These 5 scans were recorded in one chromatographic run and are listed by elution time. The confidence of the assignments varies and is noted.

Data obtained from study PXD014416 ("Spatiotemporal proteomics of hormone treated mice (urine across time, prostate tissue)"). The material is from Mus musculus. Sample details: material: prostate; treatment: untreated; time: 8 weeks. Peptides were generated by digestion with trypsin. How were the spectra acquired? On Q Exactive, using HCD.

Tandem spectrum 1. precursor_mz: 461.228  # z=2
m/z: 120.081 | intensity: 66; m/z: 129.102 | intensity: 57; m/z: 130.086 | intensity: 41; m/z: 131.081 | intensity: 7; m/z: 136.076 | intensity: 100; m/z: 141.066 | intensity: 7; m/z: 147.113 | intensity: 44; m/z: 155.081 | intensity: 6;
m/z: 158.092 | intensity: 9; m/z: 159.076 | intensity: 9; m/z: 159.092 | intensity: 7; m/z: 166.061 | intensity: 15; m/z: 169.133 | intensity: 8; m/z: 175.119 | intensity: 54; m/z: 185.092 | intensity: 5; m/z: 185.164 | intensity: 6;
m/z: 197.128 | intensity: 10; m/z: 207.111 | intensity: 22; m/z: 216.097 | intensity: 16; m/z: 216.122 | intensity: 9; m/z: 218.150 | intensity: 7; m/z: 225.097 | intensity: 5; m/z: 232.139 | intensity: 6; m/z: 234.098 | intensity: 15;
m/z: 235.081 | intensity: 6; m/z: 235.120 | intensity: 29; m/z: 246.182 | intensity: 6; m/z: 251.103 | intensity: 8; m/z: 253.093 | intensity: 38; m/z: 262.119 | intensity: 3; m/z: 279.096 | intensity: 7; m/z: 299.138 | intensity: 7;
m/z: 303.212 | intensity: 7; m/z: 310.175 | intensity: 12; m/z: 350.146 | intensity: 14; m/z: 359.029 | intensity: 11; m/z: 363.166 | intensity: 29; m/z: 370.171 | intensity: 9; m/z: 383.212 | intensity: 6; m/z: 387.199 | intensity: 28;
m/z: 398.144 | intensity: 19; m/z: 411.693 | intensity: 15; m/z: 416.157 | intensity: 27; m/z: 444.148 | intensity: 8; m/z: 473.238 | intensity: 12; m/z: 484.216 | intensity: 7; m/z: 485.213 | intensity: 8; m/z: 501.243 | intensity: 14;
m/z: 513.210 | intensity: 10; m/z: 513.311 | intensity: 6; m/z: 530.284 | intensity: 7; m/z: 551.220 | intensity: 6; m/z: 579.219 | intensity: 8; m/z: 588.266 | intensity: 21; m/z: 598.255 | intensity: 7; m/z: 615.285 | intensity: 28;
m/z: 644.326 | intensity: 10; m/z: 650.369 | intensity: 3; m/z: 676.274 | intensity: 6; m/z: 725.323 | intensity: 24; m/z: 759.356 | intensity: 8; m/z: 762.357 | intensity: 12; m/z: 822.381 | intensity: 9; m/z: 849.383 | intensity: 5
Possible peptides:
* VPHN[+0.9840]YYK (prob. 99%)
Fragment ions:
m/z: 120.081 | intensity: 66 | ion: unknown; m/z: 129.102 | intensity: 57 | ion: y1-H2O+; m/z: 130.086 | intensity: 41 | ion: y1-NH3+; m/z: 131.081 | intensity: 7 | ion: unknown; m/z: 136.076 | intensity: 100 | ion: imm(Y); m/z: 141.066 | intensity: 7 | ion: unknown; m/z: 147.113 | intensity: 44 | ion: y1+; m/z: 155.081 | intensity: 6 | ion: unknown;
m/z: 158.092 | intensity: 9 | ion: unknown; m/z: 159.076 | intensity: 9 | ion: unknown; m/z: 159.092 | intensity: 7 | ion: unknown; m/z: 166.061 | intensity: 15 | ion: unknown; m/z: 169.133 | intensity: 8 | ion: a2+; m/z: 175.119 | intensity: 54 | ion: unknown; m/z: 185.092 | intensity: 5 | ion: unknown; m/z: 185.164 | intensity: 6 | ion: unknown;
m/z: 197.128 | intensity: 10 | ion: b2+; m/z: 207.111 | intensity: 22 | ion: unknown; m/z: 216.097 | intensity: 16 | ion: unknown; m/z: 216.122 | intensity: 9 | ion: unknown; m/z: 218.150 | intensity: 7 | ion: unknown; m/z: 225.097 | intensity: 5 | ion: unknown; m/z: 232.139 | intensity: 6 | ion: unknown; m/z: 234.098 | intensity: 15 | ion: unknown;
m/z: 235.081 | intensity: 6 | ion: unknown; m/z: 235.120 | intensity: 29 | ion: unknown; m/z: 246.182 | intensity: 6 | ion: unknown; m/z: 251.103 | intensity: 8 | ion: unknown; m/z: 253.093 | intensity: 38 | ion: unknown; m/z: 262.119 | intensity: 3 | ion: unknown; m/z: 279.096 | intensity: 7 | ion: unknown; m/z: 299.138 | intensity: 7 | ion: unknown;
m/z: 303.212 | intensity: 7 | ion: unknown; m/z: 310.175 | intensity: 12 | ion: y2+; m/z: 350.146 | intensity: 14 | ion: int(PHN[+0.9840]); m/z: 359.029 | intensity: 11 | ion: unknown; m/z: 363.166 | intensity: 29 | ion: y5++; m/z: 370.171 | intensity: 9 | ion: unknown; m/z: 383.212 | intensity: 6 | ion: unknown; m/z: 387.199 | intensity: 28 | ion: unknown;
m/z: 398.144 | intensity: 19 | ion: unknown; m/z: 411.693 | intensity: 15 | ion: y6++; m/z: 416.157 | intensity: 27 | ion: int(HN[+0.9840]Y); m/z: 444.148 | intensity: 8 | ion: unknown; m/z: 473.238 | intensity: 12 | ion: y3+; m/z: 484.216 | intensity: 7 | ion: unknown; m/z: 485.213 | intensity: 8 | ion: unknown; m/z: 501.243 | intensity: 14 | ion: unknown;
m/z: 513.210 | intensity: 10 | ion: int(PHN[+0.9840]Y); m/z: 513.311 | intensity: 6 | ion: unknown; m/z: 530.284 | intensity: 7 | ion: unknown; m/z: 551.220 | intensity: 6 | ion: unknown; m/z: 579.219 | intensity: 8 | ion: int(HN[+0.9840]YY); m/z: 588.266 | intensity: 21 | ion: y4+; m/z: 598.255 | intensity: 7 | ion: unknown; m/z: 615.285 | intensity: 28 | ion: unknown;
m/z: 644.326 | intensity: 10 | ion: unknown; m/z: 650.369 | intensity: 3 | ion: unknown; m/z: 676.274 | intensity: 6 | ion: int(PHN[+0.9840]YY); m/z: 725.323 | intensity: 24 | ion: y5+; m/z: 759.356 | intensity: 8 | ion: unknown; m/z: 762.357 | intensity: 12 | ion: unknown; m/z: 822.381 | intensity: 9 | ion: y6+; m/z: 849.383 | intensity: 5 | ion: unknown

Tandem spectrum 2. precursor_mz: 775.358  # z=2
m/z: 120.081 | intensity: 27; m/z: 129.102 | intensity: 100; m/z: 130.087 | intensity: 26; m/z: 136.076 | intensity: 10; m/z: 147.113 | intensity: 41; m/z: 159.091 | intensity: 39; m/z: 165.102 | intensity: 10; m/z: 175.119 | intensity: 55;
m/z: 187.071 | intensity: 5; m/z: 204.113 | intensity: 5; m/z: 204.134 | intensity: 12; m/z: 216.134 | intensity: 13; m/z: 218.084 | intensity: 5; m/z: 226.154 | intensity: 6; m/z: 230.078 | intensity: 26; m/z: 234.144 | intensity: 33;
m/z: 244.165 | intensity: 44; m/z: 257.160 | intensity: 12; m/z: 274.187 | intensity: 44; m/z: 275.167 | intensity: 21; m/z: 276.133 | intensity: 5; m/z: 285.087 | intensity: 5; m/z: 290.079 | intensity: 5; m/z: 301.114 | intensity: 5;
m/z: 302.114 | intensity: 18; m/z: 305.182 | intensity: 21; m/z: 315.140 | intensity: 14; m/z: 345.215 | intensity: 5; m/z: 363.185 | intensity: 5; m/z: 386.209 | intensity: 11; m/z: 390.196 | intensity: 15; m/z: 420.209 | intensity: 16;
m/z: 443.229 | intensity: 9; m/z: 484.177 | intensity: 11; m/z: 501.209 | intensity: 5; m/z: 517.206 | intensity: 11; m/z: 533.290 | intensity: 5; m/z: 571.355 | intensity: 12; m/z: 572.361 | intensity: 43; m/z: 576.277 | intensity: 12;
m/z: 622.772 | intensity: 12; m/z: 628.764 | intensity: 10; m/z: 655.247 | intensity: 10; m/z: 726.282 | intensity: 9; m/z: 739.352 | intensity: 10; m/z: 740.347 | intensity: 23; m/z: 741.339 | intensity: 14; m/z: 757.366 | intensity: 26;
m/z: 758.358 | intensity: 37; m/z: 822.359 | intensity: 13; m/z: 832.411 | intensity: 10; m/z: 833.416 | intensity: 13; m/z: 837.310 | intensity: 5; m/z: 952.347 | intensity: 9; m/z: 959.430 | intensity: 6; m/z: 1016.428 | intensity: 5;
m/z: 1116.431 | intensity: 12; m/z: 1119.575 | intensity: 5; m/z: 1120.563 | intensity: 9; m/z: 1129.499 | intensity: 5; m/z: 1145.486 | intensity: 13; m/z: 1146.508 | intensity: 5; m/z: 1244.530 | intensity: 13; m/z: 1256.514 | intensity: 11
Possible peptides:
* KFQGEHC[+57.0215]EIDASK selected as M+1 (prob. 99%)
Fragment ions:
m/z: 120.081 | intensity: 27 | ion: imm(F); m/z: 129.102 | intensity: 100 | ion: y1-H2O+; m/z: 130.087 | intensity: 26 | ion: y1-NH3+; m/z: 136.076 | intensity: 10 | ion: unknown; m/z: 147.113 | intensity: 41 | ion: y1+; m/z: 159.091 | intensity: 39 | ion: unknown; m/z: 165.102 | intensity: 10 | ion: unknown; m/z: 175.119 | intensity: 55 | ion: unknown;
m/z: 187.071 | intensity: 5 | ion: unknown; m/z: 204.113 | intensity: 5 | ion: unknown; m/z: 204.134 | intensity: 12 | ion: unknown; m/z: 216.134 | intensity: 13 | ion: y2-H2O+; m/z: 218.084 | intensity: 5 | ion: unknown; m/z: 226.154 | intensity: 6 | ion: unknown; m/z: 230.078 | intensity: 26 | ion: unknown; m/z: 234.144 | intensity: 33 | ion: y2+;
m/z: 244.165 | intensity: 44 | ion: unknown; m/z: 257.160 | intensity: 12 | ion: unknown; m/z: 274.187 | intensity: 44 | ion: unknown; m/z: 275.167 | intensity: 21 | ion: unknown; m/z: 276.133 | intensity: 5 | ion: unknown; m/z: 285.087 | intensity: 5 | ion: unknown; m/z: 290.079 | intensity: 5 | ion: unknown; m/z: 301.114 | intensity: 5 | ion: unknown;
m/z: 302.114 | intensity: 18 | ion: unknown; m/z: 305.182 | intensity: 21 | ion: y3+; m/z: 315.140 | intensity: 14 | ion: unknown; m/z: 345.215 | intensity: 5 | ion: unknown; m/z: 363.185 | intensity: 5 | ion: unknown; m/z: 386.209 | intensity: 11 | ion: unknown; m/z: 390.196 | intensity: 15 | ion: unknown; m/z: 420.209 | intensity: 16 | ion: y4+;
m/z: 443.229 | intensity: 9 | ion: unknown; m/z: 484.177 | intensity: 11 | ion: unknown; m/z: 501.209 | intensity: 5 | ion: unknown; m/z: 517.206 | intensity: 11 | ion: unknown; m/z: 533.290 | intensity: 5 | ion: y5+; m/z: 571.355 | intensity: 12 | ion: unknown; m/z: 572.361 | intensity: 43 | ion: unknown; m/z: 576.277 | intensity: 12 | ion: unknown;
m/z: 622.772 | intensity: 12 | ion: b10++; m/z: 628.764 | intensity: 10 | ion: y11-NH3++; m/z: 655.247 | intensity: 10 | ion: unknown; m/z: 726.282 | intensity: 9 | ion: unknown; m/z: 739.352 | intensity: 10 | ion: unknown; m/z: 740.347 | intensity: 23 | ion: unknown; m/z: 741.339 | intensity: 14 | ion: unknown; m/z: 757.366 | intensity: 26 | ion: unknown;
m/z: 758.358 | intensity: 37 | ion: unknown; m/z: 822.359 | intensity: 13 | ion: y7+; m/z: 832.411 | intensity: 10 | ion: unknown; m/z: 833.416 | intensity: 13 | ion: unknown; m/z: 837.310 | intensity: 5 | ion: unknown; m/z: 952.347 | intensity: 9 | ion: unknown; m/z: 959.430 | intensity: 6 | ion: y8+; m/z: 1016.428 | intensity: 5 | ion: b8+;
m/z: 1116.431 | intensity: 12 | ion: unknown; m/z: 1119.575 | intensity: 5 | ion: unknown; m/z: 1120.563 | intensity: 9 | ion: unknown; m/z: 1129.499 | intensity: 5 | ion: b9+; m/z: 1145.486 | intensity: 13 | ion: y10+; m/z: 1146.508 | intensity: 5 | ion: unknown; m/z: 1244.530 | intensity: 13 | ion: b10+; m/z: 1256.514 | intensity: 11 | ion: y11-NH3+

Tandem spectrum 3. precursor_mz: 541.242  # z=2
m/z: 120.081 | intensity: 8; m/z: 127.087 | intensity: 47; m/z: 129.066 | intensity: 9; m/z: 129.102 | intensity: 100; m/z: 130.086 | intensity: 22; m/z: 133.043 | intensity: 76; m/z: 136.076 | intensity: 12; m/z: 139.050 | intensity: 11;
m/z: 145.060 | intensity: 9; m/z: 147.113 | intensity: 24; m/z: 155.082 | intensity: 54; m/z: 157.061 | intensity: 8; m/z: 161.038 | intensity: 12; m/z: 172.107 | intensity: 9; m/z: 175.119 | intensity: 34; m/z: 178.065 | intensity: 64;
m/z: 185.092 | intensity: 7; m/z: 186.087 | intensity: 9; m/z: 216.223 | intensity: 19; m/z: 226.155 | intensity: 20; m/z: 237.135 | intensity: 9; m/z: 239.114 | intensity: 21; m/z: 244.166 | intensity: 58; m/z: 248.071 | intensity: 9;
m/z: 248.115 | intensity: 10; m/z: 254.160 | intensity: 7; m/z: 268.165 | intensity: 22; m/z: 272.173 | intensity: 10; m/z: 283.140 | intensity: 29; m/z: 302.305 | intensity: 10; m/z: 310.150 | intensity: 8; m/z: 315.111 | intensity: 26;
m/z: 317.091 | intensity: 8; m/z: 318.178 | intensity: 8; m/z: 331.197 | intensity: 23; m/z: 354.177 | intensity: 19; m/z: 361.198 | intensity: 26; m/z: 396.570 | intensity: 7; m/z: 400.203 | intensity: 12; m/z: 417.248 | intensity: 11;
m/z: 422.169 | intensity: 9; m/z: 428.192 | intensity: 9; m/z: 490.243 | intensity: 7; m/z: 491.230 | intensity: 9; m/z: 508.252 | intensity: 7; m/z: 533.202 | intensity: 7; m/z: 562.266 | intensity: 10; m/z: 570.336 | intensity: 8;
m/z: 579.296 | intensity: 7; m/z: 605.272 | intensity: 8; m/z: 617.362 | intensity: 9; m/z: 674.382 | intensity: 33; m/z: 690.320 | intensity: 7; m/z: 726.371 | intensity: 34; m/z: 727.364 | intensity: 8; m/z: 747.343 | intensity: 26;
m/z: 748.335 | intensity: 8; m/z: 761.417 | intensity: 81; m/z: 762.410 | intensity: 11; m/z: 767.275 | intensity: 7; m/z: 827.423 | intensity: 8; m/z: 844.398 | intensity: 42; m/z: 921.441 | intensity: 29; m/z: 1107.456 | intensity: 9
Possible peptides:
* C[+57.0215]C[+57.0215]SGSLVE[+14.0157]R (prob. 90%)
Fragment ions:
m/z: 120.081 | intensity: 8 | ion: unknown; m/z: 127.087 | intensity: 47 | ion: unknown; m/z: 129.066 | intensity: 9 | ion: unknown; m/z: 129.102 | intensity: 100 | ion: unknown; m/z: 130.086 | intensity: 22 | ion: unknown; m/z: 133.043 | intensity: 76 | ion: a1+; m/z: 136.076 | intensity: 12 | ion: unknown; m/z: 139.050 | intensity: 11 | ion: unknown;
m/z: 145.060 | intensity: 9 | ion: unknown; m/z: 147.113 | intensity: 24 | ion: unknown; m/z: 155.082 | intensity: 54 | ion: unknown; m/z: 157.061 | intensity: 8 | ion: unknown; m/z: 161.038 | intensity: 12 | ion: unknown; m/z: 172.107 | intensity: 9 | ion: unknown; m/z: 175.119 | intensity: 34 | ion: y1+; m/z: 178.065 | intensity: 64 | ion: unknown;
m/z: 185.092 | intensity: 7 | ion: unknown; m/z: 186.087 | intensity: 9 | ion: unknown; m/z: 216.223 | intensity: 19 | ion: unknown; m/z: 226.155 | intensity: 20 | ion: unknown; m/z: 237.135 | intensity: 9 | ion: unknown; m/z: 239.114 | intensity: 21 | ion: unknown; m/z: 244.166 | intensity: 58 | ion: unknown; m/z: 248.071 | intensity: 9 | ion: unknown;
m/z: 248.115 | intensity: 10 | ion: unknown; m/z: 254.160 | intensity: 7 | ion: unknown; m/z: 268.165 | intensity: 22 | ion: unknown; m/z: 272.173 | intensity: 10 | ion: unknown; m/z: 283.140 | intensity: 29 | ion: unknown; m/z: 302.305 | intensity: 10 | ion: unknown; m/z: 310.150 | intensity: 8 | ion: unknown; m/z: 315.111 | intensity: 26 | ion: unknown;
m/z: 317.091 | intensity: 8 | ion: unknown; m/z: 318.178 | intensity: 8 | ion: y2+; m/z: 331.197 | intensity: 23 | ion: unknown; m/z: 354.177 | intensity: 19 | ion: unknown; m/z: 361.198 | intensity: 26 | ion: unknown; m/z: 396.570 | intensity: 7 | ion: unknown; m/z: 400.203 | intensity: 12 | ion: unknown; m/z: 417.248 | intensity: 11 | ion: y3+;
m/z: 422.169 | intensity: 9 | ion: unknown; m/z: 428.192 | intensity: 9 | ion: unknown; m/z: 490.243 | intensity: 7 | ion: unknown; m/z: 491.230 | intensity: 9 | ion: unknown; m/z: 508.252 | intensity: 7 | ion: unknown; m/z: 533.202 | intensity: 7 | ion: unknown; m/z: 562.266 | intensity: 10 | ion: unknown; m/z: 570.336 | intensity: 8 | ion: unknown;
m/z: 579.296 | intensity: 7 | ion: unknown; m/z: 605.272 | intensity: 8 | ion: unknown; m/z: 617.362 | intensity: 9 | ion: y5+; m/z: 674.382 | intensity: 33 | ion: y6+; m/z: 690.320 | intensity: 7 | ion: unknown; m/z: 726.371 | intensity: 34 | ion: unknown; m/z: 727.364 | intensity: 8 | ion: unknown; m/z: 747.343 | intensity: 26 | ion: unknown;
m/z: 748.335 | intensity: 8 | ion: unknown; m/z: 761.417 | intensity: 81 | ion: y7+; m/z: 762.410 | intensity: 11 | ion: unknown; m/z: 767.275 | intensity: 7 | ion: unknown; m/z: 827.423 | intensity: 8 | ion: unknown; m/z: 844.398 | intensity: 42 | ion: unknown; m/z: 921.441 | intensity: 29 | ion: y8+; m/z: 1107.456 | intensity: 9 | ion: unknown

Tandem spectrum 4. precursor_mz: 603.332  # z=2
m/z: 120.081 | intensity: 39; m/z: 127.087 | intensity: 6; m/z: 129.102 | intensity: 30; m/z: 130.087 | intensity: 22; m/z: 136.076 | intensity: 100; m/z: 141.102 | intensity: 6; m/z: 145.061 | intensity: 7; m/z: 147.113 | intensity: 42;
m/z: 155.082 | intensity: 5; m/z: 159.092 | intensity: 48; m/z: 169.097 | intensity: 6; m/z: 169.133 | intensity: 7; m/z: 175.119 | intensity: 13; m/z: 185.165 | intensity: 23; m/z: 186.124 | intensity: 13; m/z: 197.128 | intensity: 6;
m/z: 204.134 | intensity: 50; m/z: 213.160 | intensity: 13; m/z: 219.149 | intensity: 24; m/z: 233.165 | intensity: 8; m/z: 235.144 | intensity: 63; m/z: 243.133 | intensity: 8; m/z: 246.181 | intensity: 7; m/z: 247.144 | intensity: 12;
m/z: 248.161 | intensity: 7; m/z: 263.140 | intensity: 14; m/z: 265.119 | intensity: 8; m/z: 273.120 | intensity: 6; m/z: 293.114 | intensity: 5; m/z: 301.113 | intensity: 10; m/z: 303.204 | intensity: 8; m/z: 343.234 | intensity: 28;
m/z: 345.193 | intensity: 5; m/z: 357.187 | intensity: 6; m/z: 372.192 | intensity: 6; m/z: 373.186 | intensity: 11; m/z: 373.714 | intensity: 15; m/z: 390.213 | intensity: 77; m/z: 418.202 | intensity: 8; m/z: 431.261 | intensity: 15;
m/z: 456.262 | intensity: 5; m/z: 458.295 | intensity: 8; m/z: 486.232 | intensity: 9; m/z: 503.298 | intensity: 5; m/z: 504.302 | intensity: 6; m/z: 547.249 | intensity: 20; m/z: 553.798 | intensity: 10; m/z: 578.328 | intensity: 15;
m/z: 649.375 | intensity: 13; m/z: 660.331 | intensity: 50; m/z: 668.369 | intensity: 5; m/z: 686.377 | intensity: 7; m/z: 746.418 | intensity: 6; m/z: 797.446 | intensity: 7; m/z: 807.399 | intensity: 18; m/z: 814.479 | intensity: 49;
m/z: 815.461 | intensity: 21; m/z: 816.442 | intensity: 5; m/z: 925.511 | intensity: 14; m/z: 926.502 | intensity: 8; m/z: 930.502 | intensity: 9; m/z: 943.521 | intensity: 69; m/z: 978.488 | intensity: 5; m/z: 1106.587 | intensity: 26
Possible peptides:
* VYEGE[+14.0157]RPLTK (prob. 70%)
* VYEGER[+14.0157]PLTK (prob. 15%)
Fragment ions for the leading candidate:
m/z: 120.081 | intensity: 39 | ion: unknown; m/z: 127.087 | intensity: 6 | ion: unknown; m/z: 129.102 | intensity: 30 | ion: y1-H2O+; m/z: 130.087 | intensity: 22 | ion: y1-NH3+; m/z: 136.076 | intensity: 100 | ion: imm(Y); m/z: 141.102 | intensity: 6 | ion: unknown; m/z: 145.061 | intensity: 7 | ion: unknown; m/z: 147.113 | intensity: 42 | ion: y1+;
m/z: 155.082 | intensity: 5 | ion: unknown; m/z: 159.092 | intensity: 48 | ion: unknown; m/z: 169.097 | intensity: 6 | ion: unknown; m/z: 169.133 | intensity: 7 | ion: unknown; m/z: 175.119 | intensity: 13 | ion: unknown; m/z: 185.165 | intensity: 23 | ion: unknown; m/z: 186.124 | intensity: 13 | ion: unknown; m/z: 197.128 | intensity: 6 | ion: unknown;
m/z: 204.134 | intensity: 50 | ion: unknown; m/z: 213.160 | intensity: 13 | ion: unknown; m/z: 219.149 | intensity: 24 | ion: unknown; m/z: 233.165 | intensity: 8 | ion: unknown; m/z: 235.144 | intensity: 63 | ion: a2+; m/z: 243.133 | intensity: 8 | ion: unknown; m/z: 246.181 | intensity: 7 | ion: unknown; m/z: 247.144 | intensity: 12 | ion: unknown;
m/z: 248.161 | intensity: 7 | ion: y2+; m/z: 263.140 | intensity: 14 | ion: b2+; m/z: 265.119 | intensity: 8 | ion: unknown; m/z: 273.120 | intensity: 6 | ion: unknown; m/z: 293.114 | intensity: 5 | ion: unknown; m/z: 301.113 | intensity: 10 | ion: unknown; m/z: 303.204 | intensity: 8 | ion: unknown; m/z: 343.234 | intensity: 28 | ion: y3-H2O+;
m/z: 345.193 | intensity: 5 | ion: unknown; m/z: 357.187 | intensity: 6 | ion: int(GE[+14.0157]R); m/z: 372.192 | intensity: 6 | ion: unknown; m/z: 373.186 | intensity: 11 | ion: unknown; m/z: 373.714 | intensity: 15 | ion: unknown; m/z: 390.213 | intensity: 77 | ion: unknown; m/z: 418.202 | intensity: 8 | ion: unknown; m/z: 431.261 | intensity: 15 | ion: unknown;
m/z: 456.262 | intensity: 5 | ion: unknown; m/z: 458.295 | intensity: 8 | ion: y4+; m/z: 486.232 | intensity: 9 | ion: int(EGE[+14.0157]R); m/z: 503.298 | intensity: 5 | ion: unknown; m/z: 504.302 | intensity: 6 | ion: unknown; m/z: 547.249 | intensity: 20 | ion: unknown; m/z: 553.798 | intensity: 10 | ion: y9++; m/z: 578.328 | intensity: 15 | ion: unknown;
m/z: 649.375 | intensity: 13 | ion: unknown; m/z: 660.331 | intensity: 50 | ion: unknown; m/z: 668.369 | intensity: 5 | ion: unknown; m/z: 686.377 | intensity: 7 | ion: unknown; m/z: 746.418 | intensity: 6 | ion: unknown; m/z: 797.446 | intensity: 7 | ion: y7-NH3+; m/z: 807.399 | intensity: 18 | ion: unknown; m/z: 814.479 | intensity: 49 | ion: y7+;
m/z: 815.461 | intensity: 21 | ion: unknown; m/z: 816.442 | intensity: 5 | ion: unknown; m/z: 925.511 | intensity: 14 | ion: y8-H2O+; m/z: 926.502 | intensity: 8 | ion: y8-NH3+; m/z: 930.502 | intensity: 9 | ion: unknown; m/z: 943.521 | intensity: 69 | ion: y8+; m/z: 978.488 | intensity: 5 | ion: unknown; m/z: 1106.587 | intensity: 26 | ion: y9+

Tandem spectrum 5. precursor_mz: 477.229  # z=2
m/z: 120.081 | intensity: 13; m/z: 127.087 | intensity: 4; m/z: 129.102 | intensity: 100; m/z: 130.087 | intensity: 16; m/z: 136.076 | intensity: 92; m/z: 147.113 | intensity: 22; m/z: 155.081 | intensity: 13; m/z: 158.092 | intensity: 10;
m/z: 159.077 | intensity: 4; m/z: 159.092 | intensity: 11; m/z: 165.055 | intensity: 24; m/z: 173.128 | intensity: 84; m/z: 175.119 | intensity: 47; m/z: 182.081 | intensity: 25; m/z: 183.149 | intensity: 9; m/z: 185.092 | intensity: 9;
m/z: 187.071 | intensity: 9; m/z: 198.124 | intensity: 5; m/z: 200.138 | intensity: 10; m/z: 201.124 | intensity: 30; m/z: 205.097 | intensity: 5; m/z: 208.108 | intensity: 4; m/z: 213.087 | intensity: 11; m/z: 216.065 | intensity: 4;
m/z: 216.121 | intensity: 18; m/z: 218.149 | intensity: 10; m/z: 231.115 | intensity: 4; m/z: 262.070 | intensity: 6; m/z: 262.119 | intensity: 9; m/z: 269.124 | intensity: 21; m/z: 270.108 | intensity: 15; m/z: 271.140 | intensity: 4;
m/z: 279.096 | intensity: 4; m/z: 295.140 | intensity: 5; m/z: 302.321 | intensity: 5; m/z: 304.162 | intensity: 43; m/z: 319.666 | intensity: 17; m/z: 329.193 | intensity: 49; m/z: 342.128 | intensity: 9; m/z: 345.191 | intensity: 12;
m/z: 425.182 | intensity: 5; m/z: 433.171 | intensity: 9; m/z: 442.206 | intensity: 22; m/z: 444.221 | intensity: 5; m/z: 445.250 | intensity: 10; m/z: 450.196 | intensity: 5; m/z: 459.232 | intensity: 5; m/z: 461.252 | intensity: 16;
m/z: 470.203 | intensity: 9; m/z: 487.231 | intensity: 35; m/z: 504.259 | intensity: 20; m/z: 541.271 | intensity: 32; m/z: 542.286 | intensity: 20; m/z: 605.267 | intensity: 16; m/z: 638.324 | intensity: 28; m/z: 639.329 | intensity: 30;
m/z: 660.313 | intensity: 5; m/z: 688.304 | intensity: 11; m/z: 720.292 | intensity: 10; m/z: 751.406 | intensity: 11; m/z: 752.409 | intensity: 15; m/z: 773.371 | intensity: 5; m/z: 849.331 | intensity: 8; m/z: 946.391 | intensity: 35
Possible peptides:
* KNFNPGNY (prob. 50%)
Fragment ions:
m/z: 120.081 | intensity: 13 | ion: imm(F); m/z: 127.087 | intensity: 4 | ion: unknown; m/z: 129.102 | intensity: 100 | ion: unknown; m/z: 130.087 | intensity: 16 | ion: unknown; m/z: 136.076 | intensity: 92 | ion: imm(Y); m/z: 147.113 | intensity: 22 | ion: unknown; m/z: 155.081 | intensity: 13 | ion: unknown; m/z: 158.092 | intensity: 10 | ion: unknown;
m/z: 159.077 | intensity: 4 | ion: unknown; m/z: 159.092 | intensity: 11 | ion: unknown; m/z: 165.055 | intensity: 24 | ion: unknown; m/z: 173.128 | intensity: 84 | ion: unknown; m/z: 175.119 | intensity: 47 | ion: unknown; m/z: 182.081 | intensity: 25 | ion: y1+; m/z: 183.149 | intensity: 9 | ion: unknown; m/z: 185.092 | intensity: 9 | ion: unknown;
m/z: 187.071 | intensity: 9 | ion: unknown; m/z: 198.124 | intensity: 5 | ion: unknown; m/z: 200.138 | intensity: 10 | ion: unknown; m/z: 201.124 | intensity: 30 | ion: unknown; m/z: 205.097 | intensity: 5 | ion: unknown; m/z: 208.108 | intensity: 4 | ion: unknown; m/z: 213.087 | intensity: 11 | ion: unknown; m/z: 216.065 | intensity: 4 | ion: unknown;
m/z: 216.121 | intensity: 18 | ion: unknown; m/z: 218.149 | intensity: 10 | ion: unknown; m/z: 231.115 | intensity: 4 | ion: unknown; m/z: 262.070 | intensity: 6 | ion: unknown; m/z: 262.119 | intensity: 9 | ion: unknown; m/z: 269.124 | intensity: 21 | ion: unknown; m/z: 270.108 | intensity: 15 | ion: unknown; m/z: 271.140 | intensity: 4 | ion: unknown;
m/z: 279.096 | intensity: 4 | ion: y2-NH3+; m/z: 295.140 | intensity: 5 | ion: unknown; m/z: 302.321 | intensity: 5 | ion: unknown; m/z: 304.162 | intensity: 43 | ion: unknown; m/z: 319.666 | intensity: 17 | ion: unknown; m/z: 329.193 | intensity: 49 | ion: unknown; m/z: 342.128 | intensity: 9 | ion: unknown; m/z: 345.191 | intensity: 12 | ion: unknown;
m/z: 425.182 | intensity: 5 | ion: unknown; m/z: 433.171 | intensity: 9 | ion: y4-NH3+; m/z: 442.206 | intensity: 22 | ion: unknown; m/z: 444.221 | intensity: 5 | ion: unknown; m/z: 445.250 | intensity: 10 | ion: unknown; m/z: 450.196 | intensity: 5 | ion: y4+; m/z: 459.232 | intensity: 5 | ion: unknown; m/z: 461.252 | intensity: 16 | ion: unknown;
m/z: 470.203 | intensity: 9 | ion: unknown; m/z: 487.231 | intensity: 35 | ion: b4-NH3+; m/z: 504.259 | intensity: 20 | ion: b4+; m/z: 541.271 | intensity: 32 | ion: unknown; m/z: 542.286 | intensity: 20 | ion: unknown; m/z: 605.267 | intensity: 16 | ion: unknown; m/z: 638.324 | intensity: 28 | ion: unknown; m/z: 639.329 | intensity: 30 | ion: unknown;
m/z: 660.313 | intensity: 5 | ion: unknown; m/z: 688.304 | intensity: 11 | ion: unknown; m/z: 720.292 | intensity: 10 | ion: unknown; m/z: 751.406 | intensity: 11 | ion: unknown; m/z: 752.409 | intensity: 15 | ion: unknown; m/z: 773.371 | intensity: 5 | ion: unknown; m/z: 849.331 | intensity: 8 | ion: unknown; m/z: 946.391 | intensity: 35 | ion: unknown